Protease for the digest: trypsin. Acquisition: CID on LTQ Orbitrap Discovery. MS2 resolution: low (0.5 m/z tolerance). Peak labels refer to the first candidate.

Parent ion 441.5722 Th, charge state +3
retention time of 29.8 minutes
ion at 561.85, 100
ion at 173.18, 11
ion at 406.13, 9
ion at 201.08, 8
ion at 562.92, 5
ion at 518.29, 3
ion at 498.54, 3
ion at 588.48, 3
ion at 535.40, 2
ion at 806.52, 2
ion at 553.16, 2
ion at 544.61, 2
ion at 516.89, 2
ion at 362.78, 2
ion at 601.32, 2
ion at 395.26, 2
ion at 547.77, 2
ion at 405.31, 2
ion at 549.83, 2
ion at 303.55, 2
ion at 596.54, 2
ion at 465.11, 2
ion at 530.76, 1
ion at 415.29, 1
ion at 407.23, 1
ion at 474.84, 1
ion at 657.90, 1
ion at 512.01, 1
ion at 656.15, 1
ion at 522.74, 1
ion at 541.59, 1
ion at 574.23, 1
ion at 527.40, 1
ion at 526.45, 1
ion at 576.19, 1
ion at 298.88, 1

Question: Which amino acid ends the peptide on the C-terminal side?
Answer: It is lysine (K).

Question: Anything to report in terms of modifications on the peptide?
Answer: No, none.

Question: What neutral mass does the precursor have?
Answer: Taking the proton mass 1.00728 off the m/z and then multiplying by 3 gives 1321.695 Da.

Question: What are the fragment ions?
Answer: y_7 (806.52); y_10++ (518.29); y_11++ (561.85); b_2 (201.08); b_9-H2O++ (406.13); a_2 (173.18)

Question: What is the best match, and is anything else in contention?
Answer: SISSAAPSKEAFK [very strong]